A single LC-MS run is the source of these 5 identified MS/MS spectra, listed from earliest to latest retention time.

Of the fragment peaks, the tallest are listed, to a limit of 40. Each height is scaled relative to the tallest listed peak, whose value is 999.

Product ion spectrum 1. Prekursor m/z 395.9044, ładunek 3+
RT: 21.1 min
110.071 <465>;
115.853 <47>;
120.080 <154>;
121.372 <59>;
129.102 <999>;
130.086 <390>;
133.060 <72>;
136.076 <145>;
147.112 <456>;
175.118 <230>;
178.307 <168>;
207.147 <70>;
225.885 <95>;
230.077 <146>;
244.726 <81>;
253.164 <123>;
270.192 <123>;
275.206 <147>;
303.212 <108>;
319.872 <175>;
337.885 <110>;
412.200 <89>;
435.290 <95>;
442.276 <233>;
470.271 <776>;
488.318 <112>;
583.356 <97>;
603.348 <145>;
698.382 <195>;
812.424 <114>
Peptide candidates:
* LRAEIDNVKK (near certain)
Modified residues: none
Formula: C51H92N16O16
Theoretical neutral mass: 1184.6877 Da
Neutral mass: 1184.691 Da
Peak identities: 147.11 [y1], 275.21 [y2], 488.32 [y4], 603.35 [y5], 270.19 [b2], 470.27 [b4], 583.36 [b5], 698.38 [b6], 812.42 [b7], 129.10 [y1-H2O], 130.09 [y1-NH3], 253.16 [b2-NH3], 442.28 [a4], 230.08 [int. DN]

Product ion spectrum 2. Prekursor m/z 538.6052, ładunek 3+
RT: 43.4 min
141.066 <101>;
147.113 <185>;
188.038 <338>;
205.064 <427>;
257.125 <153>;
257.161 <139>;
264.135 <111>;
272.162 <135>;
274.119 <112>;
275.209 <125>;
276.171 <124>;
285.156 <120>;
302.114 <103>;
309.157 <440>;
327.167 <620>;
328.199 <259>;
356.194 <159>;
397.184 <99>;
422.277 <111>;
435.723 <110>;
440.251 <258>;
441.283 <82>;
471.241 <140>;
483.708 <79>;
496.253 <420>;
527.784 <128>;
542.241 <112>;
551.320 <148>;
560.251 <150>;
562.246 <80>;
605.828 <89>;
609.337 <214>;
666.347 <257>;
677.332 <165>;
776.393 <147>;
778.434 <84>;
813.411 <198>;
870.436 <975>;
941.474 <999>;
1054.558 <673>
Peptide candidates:
* GM(ox)AGAGVLAGFDEFKK (near certain)
Modified residues: oxidation on M2
Formula: C72H112N18O22S
Theoretical neutral mass: 1612.7919 Da
Neutral mass: 1612.794 Da
Peak identities: 147.11 [y1], 275.21 [y2], 422.28 [y3], 551.32 [y4], 666.35 [y5], 813.41 [y6], 870.44 [y7], 435.72 [y7²⁺], 941.47 [y8], 471.24 [y8²⁺], 1054.56 [y9], 527.78 [y9²⁺], 605.83 [y11²⁺], 205.06 [b2], 560.25 [b7], 141.07 [b2-CH4SO], 397.18 [b6-CH4SO], 496.25 [b7-CH4SO], 542.24 [b7-H2O], 609.34 [b8-CH4SO], 257.13 [int. AGAG], 276.17 [int. FK], 285.16 [int. GAGV]

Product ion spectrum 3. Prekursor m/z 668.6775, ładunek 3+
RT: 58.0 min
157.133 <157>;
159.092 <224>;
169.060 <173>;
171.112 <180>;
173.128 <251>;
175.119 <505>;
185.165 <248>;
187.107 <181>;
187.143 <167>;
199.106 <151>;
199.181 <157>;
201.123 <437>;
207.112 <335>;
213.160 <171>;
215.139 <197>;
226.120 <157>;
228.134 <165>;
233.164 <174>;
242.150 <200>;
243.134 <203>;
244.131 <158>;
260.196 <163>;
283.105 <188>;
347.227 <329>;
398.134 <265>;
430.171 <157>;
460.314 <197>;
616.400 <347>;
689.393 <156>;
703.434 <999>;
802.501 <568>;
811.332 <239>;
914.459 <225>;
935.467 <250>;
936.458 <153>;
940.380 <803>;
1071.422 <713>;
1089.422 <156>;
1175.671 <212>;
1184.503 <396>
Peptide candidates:
* EGNDLYHEMIVSGVISLK (very likely)
Modified residues: none
Formula: C88H142N22O29S
Theoretical neutral mass: 2003.0034 Da
Neutral mass: 2003.011 Da
Peak identities: 260.20 [y2], 347.23 [y3], 460.31 [y4], 616.40 [y6], 703.43 [y7], 802.50 [y8], 1175.67 [y11], 1089.42 [b9], 169.06 [b2-H2O], 283.11 [b3-H2O], 398.13 [b4-H2O], 811.33 [b7-H2O], 940.38 [b8-H2O], 1071.42 [b9-H2O], 1184.50 [b10-H2O], 173.13 [int. IS-CO], 185.17 [int. IV-CO], 187.11 [int. VS], 201.12 [int. IS], 213.16 [int. IV], 226.12 [int. VSG-H2O], 244.13 [int. VSG], 430.17 [int. YHE]

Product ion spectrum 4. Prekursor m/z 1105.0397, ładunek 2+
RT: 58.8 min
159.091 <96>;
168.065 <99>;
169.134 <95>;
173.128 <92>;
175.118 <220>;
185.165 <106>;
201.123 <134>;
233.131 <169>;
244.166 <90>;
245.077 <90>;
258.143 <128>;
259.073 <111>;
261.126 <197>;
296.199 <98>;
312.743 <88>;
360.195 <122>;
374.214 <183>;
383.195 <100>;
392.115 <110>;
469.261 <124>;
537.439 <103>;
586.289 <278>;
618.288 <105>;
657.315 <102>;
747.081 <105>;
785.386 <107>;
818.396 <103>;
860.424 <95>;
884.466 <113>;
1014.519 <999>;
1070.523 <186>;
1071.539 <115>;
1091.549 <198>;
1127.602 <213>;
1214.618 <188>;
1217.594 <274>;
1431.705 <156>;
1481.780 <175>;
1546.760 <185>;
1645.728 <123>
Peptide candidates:
* M(ox)LVGM(ox)VDTIFADVAQPDQAR (near certain)
Modified residues: oxidation on M1 and oxidation on M5
Formula: C94H153N25O32S2
Theoretical neutral mass: 2208.0555 Da
Neutral mass: 2208.065 Da
Peak identities: 175.12 [y1], 374.21 [y3], 586.29 [y5], 785.39 [y7], 884.47 [y8], 1070.52 [y10], 1217.59 [y11], 1431.71 [y13], 1546.76 [y14], 261.13 [b2], 360.20 [b3], 233.13 [a2]

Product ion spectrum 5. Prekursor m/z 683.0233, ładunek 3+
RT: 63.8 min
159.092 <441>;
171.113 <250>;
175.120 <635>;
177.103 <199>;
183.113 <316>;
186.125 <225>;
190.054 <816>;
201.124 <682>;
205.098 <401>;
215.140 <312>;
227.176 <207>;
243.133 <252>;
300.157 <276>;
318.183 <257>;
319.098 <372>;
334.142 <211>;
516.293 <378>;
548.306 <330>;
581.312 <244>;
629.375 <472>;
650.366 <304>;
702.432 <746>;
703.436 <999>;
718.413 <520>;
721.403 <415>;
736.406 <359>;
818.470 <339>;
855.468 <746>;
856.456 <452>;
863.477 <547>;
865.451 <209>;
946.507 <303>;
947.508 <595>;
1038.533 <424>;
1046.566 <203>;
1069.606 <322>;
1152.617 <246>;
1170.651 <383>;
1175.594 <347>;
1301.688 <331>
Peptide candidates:
* FGIEEGLMTTIHAVTATQK (near certain)
Modified residues: none
Formula: C90H147N23O29S
Theoretical neutral mass: 2046.0456 Da
Neutral mass: 2046.048 Da
Peak identities: 548.31 [y5], 718.41 [y7], 855.47 [y8], 1069.61 [y10], 1170.65 [y11], 1301.69 [y12], 736.41 [y14²⁺], 865.45 [y16²⁺], 205.10 [b2], 318.18 [b3], 177.10 [a2], 300.16 [int. GIE], 334.14 [int. MTT]

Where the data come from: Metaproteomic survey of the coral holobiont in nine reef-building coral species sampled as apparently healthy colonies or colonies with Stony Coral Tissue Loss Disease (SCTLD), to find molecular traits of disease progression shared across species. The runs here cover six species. Coral skeleton with tissue was lysed in 5% SDS by brushing and tip sonication, then reduced (DTT), alkylated (CAA) and trypsin-digested on micro S-traps; label-free bottom-up LC-MS/MS on an Orbitrap Fusion Lumos. Proteolytic enzyme: trypsin. Measurements were performed with Orbitrap Fusion Lumos as the instrument.